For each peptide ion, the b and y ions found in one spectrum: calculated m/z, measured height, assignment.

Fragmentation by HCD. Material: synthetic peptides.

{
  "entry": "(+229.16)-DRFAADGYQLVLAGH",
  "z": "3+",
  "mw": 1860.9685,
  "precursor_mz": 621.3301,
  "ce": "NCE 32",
  "peak_list": [[683.851, 100, "b10++"], [156.077, 98, "y1+"], [627.309, 91, "b9++"], [733.385, 78, "b11++"], [213.098, 61, "y2+"], [453.238, 59, "b6++"], [790.441, 31, "b5+"], [284.135, 29, "y3+"], [789.927, 29, "b12++"], [397.219, 18, "y4+"], [853.957, 15, "b14++"], [825.446, 13, "b13++"], [563.280, 10, "b8++"], [719.404, 7, "b4+"], [496.288, 5, "y5+"], [481.748, 4, "b7++"], [345.197, 3, "b1+"], [572.293, 3, "y11++"], [609.372, 3, "y6+"], [905.468, 3, "b6+"], [957.515, 3, "y9+"], [1253.611, 3, "b9+"], [1366.695, 3, "b10+"], [251.153, 2, "b2++"], [360.206, 2, "b4++"], [1125.553, 2, "b8+"], [395.724, 1, "b5++"], [1465.764, 1, "b11+"]]
}

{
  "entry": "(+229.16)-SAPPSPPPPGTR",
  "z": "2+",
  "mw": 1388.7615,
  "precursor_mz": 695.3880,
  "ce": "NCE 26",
  "peak_list": [[1002.537, 100, "y10+"], [388.239, 96, "b2+"], [501.772, 46, "y10++"], [669.377, 32, "b5+"], [721.399, 24, "y7+"], [317.202, 21, "b1+"], [1073.574, 18, "y11+"], [905.484, 15, "y9+"], [175.119, 7, "y1+"], [485.292, 7, "b3+"], [624.346, 4, "y6+"], [1215.657, 4, "b11+"], [430.241, 3, "y4+"], [527.294, 3, "y5+"], [808.431, 3, "y8+"], [537.291, 2, "y11++"], [863.482, 2, "b7+"], [766.430, 1, "b6+"]]
}

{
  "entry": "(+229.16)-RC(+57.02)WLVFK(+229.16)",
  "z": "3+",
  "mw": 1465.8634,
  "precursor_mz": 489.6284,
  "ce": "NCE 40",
  "peak_list": [[523.344, 100, "y2+"], [376.276, 60, "y1+"], [622.413, 48, "y3+"], [423.236, 28, "b4++"], [273.655, 26, "b2++"], [366.694, 25, "b3++"], [845.465, 17, "b4+"], [472.771, 15, "b5++"], [735.497, 12, "y4+"], [193.639, 11, "b1++"], [386.271, 11, "b1+"], [732.381, 11, "b3+"], [944.534, 9, "b5+"], [546.302, 8, "b2+"], [921.576, 4, "y5+"], [1081.607, 3, "y6+"], [1091.602, 3, "b6+"], [262.176, 1, "y2++"]]
}

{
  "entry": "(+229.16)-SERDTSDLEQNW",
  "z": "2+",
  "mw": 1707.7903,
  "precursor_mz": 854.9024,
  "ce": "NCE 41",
  "peak_list": [[510.743, 100, "b7++"], [1020.480, 49, "b7+"], [631.807, 19, "b9++"], [1262.606, 11, "b9+"], [446.245, 10, "b2+"], [205.097, 9, "y1+"], [567.285, 9, "b8++"], [717.373, 8, "b4+"], [317.202, 7, "b1+"], [695.836, 7, "b10++"], [602.346, 6, "b3+"], [1133.564, 5, "b8+"], [319.140, 4, "y2+"], [905.453, 4, "b6+"], [453.230, 3, "b6++"], [1390.665, 2, "b10+"], [752.857, 1, "b11++"], [818.421, 1, "b5+"]]
}

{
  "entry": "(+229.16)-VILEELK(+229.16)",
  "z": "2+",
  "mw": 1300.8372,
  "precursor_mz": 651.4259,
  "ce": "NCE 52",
  "peak_list": [[329.239, 100, "b1+"], [442.323, 32, "b2+"], [376.276, 23, "y1+"], [555.407, 11, "b3+"], [684.449, 9, "b4+"], [489.360, 8, "y2+"], [618.402, 3, "y3+"], [813.492, 3, "b5+"], [747.445, 2, "y4+"], [860.529, 1, "y5+"]]
}

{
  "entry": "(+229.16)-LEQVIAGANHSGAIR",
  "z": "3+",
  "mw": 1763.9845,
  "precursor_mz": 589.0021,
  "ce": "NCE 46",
  "peak_list": [[600.355, 100, "b3+"], [472.297, 60, "b2+"], [699.424, 43, "b4+"], [175.119, 40, "y1+"], [343.254, 28, "b1+"], [503.294, 27, "y5+"], [416.262, 13, "y4+"], [953.491, 12, "y10+"], [640.353, 10, "y6+"], [812.508, 9, "b5+"], [882.454, 9, "y9+"], [754.395, 5, "y7+"], [288.203, 4, "y2+"], [940.567, 4, "b7+"], [1066.575, 4, "y11+"], [883.545, 3, "b6+"], [320.680, 2, "y6++"], [825.433, 2, "y8+"], [359.240, 1, "y3+"], [1125.646, 1, "b9+"]]
}

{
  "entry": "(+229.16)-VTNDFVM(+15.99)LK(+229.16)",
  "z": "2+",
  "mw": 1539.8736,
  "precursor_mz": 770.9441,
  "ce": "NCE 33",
  "peak_list": [[329.239, 100, "b1+"], [659.356, 92, "b4+"], [376.276, 79, "y1+"], [905.493, 41, "b6+"], [430.286, 40, "b2+"], [806.425, 37, "b5+"], [882.532, 28, "y5+"], [489.360, 26, "y2+"], [1212.650, 20, "y8+"], [636.395, 19, "y3+"], [1052.528, 12, "b7+"], [544.329, 11, "b3+"], [735.464, 11, "y4+"], [1111.602, 10, "y7+"], [1165.612, 10, "b8+"], [997.559, 7, "y6+"]]
}

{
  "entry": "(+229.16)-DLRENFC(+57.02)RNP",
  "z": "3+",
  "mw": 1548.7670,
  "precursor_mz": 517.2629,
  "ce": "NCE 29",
  "peak_list": [[603.296, 100, "y9++"], [345.197, 67, "b1+"], [116.071, 12, "y1+"], [546.245, 8, "y4+"], [307.695, 7, "b3++"], [372.216, 5, "b4++"], [502.772, 5, "b6++"], [582.787, 5, "b7++"], [660.838, 5, "b8++"], [429.238, 3, "b5++"], [458.281, 3, "b2+"], [693.314, 3, "y5+"], [546.754, 2, "y8++"], [807.357, 2, "y6+"], [936.399, 2, "y7+"]]
}